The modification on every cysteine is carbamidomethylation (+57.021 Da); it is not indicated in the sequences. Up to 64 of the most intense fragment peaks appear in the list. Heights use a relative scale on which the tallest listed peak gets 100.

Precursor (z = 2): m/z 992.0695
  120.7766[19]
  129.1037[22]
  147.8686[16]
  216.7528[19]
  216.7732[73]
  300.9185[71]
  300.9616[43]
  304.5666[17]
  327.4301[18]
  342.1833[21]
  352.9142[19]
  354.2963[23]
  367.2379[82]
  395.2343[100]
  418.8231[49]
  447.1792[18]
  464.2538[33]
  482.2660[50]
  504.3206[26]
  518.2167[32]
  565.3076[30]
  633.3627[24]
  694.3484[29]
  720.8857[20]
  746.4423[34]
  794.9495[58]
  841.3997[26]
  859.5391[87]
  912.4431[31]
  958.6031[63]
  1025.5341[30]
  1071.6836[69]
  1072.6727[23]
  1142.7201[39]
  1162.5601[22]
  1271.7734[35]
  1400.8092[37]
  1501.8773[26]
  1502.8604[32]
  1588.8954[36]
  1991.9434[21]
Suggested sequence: [Gln->pyro-Glu]-QGIISTEEALVLLESAAKK
Est. probability: 99%
Modified residues: cyclisation to pyroglutamate on the N-terminus; Calculated mass: 1982.0936 Da; Precursor error: +15.6 ppm; Stretches of unproven order: Q1-I4, S15-K19
Peak labels:
- 129.1037: y1-H2O
- 367.2379: a4
- 395.2343: b4
- 447.1792: STEE internal
- 464.2538: b5-H2O
- 482.2660: b5
- 504.3206: y5
- 565.3076: b6-H2O
- 633.3627: y6
- 694.3484: b7-H2O
- 746.4423: y7
- 794.9495: y15 2+
- 841.3997: b8
- 859.5391: y8
- 912.4431: b9
- 958.6031: y9
- 1025.5341: b10
- 1071.6836: y10
- 1142.7201: y11
- 1271.7734: y12
- 1400.8092: y13
- 1501.8773: y14
- 1588.8954: y15

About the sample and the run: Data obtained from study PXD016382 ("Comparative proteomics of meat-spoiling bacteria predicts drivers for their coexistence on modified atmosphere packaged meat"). Enzyme: trypsin. Instrument: Q Exactive HF-X, HCD.